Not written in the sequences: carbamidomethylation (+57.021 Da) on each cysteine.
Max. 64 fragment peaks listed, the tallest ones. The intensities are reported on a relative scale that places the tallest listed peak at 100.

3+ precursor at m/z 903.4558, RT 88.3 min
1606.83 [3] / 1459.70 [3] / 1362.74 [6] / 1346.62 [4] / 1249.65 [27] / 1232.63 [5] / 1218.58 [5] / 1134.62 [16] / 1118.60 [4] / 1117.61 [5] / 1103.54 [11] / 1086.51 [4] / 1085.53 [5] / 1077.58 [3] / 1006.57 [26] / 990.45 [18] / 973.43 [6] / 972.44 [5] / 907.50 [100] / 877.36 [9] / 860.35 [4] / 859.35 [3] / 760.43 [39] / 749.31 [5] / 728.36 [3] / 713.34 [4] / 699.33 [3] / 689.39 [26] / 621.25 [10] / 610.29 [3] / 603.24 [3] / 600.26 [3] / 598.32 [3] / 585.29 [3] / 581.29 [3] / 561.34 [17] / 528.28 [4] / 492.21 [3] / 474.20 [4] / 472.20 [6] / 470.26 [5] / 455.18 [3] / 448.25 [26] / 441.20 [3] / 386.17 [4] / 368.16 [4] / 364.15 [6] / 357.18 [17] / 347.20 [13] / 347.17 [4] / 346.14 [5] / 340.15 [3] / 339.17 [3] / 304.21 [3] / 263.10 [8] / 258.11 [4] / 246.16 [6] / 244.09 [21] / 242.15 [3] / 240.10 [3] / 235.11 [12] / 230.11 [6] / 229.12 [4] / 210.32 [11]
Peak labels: y2 +AR = 246.16, y3 +T = 347.20, y4 +T = 448.25, y5 +I = 561.34, y6 +Q = 689.39, y7 +A = 760.43, y8 +F = 907.50, y9 +V = 1006.57, y10 +Q = 1134.62, y11 +D = 1249.65, y12 +L = 1362.74, b2 +DF = 263.10, b3 +T = 364.15, b4 +Q = 492.21, b5 +E = 621.25, b6 +Q = 749.31, b7 +Q = 877.36, b8 +L = 990.45, b9 +L = 1103.54, b11 +DQ = 1346.62, b12 +L = 1459.70, y10-NH3 = 1117.61, y11-NH3 = 1232.63, b3-H2O = 346.14, b4-H2O = 474.20, b5-H2O = 603.24, b7-H2O = 859.35, b7-NH3 = 860.35, b8-H2O = 972.44, b8-NH3 = 973.43, b9-H2O = 1085.53, b9-NH3 = 1086.51, a2 = 235.11, internal-LD = 229.12, internal-TQ = 230.11, internal-QE-H2O = 240.10, internal-QL = 242.15, internal-DQ = 244.09, internal-QE = 258.11, internal-FAQ = 347.17, internal-LDQ = 357.18, internal-QEQ-H2O = 368.16, internal-QEQ = 386.17, internal-QLLD = 470.26, internal-DQLD = 472.20
Suggested sequence: DFTQEQQLLDQLDQVFAQITTAR [0.99]
Elemental formula: C118H186N32O41; Precursor mass error: +0.1 ppm; Explained intensity: 88%; Bonds covered: 19 of 22; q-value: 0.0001; Protein: Protease (pqqE, P74305); Location: 120-142; Protein's organism: Synechocystis sp.; Precursor neutral mass: 2707.346 Da; Order not fixed by the main ion series: D1-F2, D10-Q11, A22-R23

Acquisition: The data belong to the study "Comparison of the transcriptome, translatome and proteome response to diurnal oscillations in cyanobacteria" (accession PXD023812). Sample origin: Synechocystis sp. PCC 6803 substr. GT-I. Conditions of this sample: strain: PCC 6803 substrain GT-I; material: cells; medium: BG-11; setting: turbidostat photobioreactor, artificial day-night light regime, 7% CO2. Proteins were subjected to digestion with trypsin. Fragmentation: HCD; instrument: Q Exactive HF.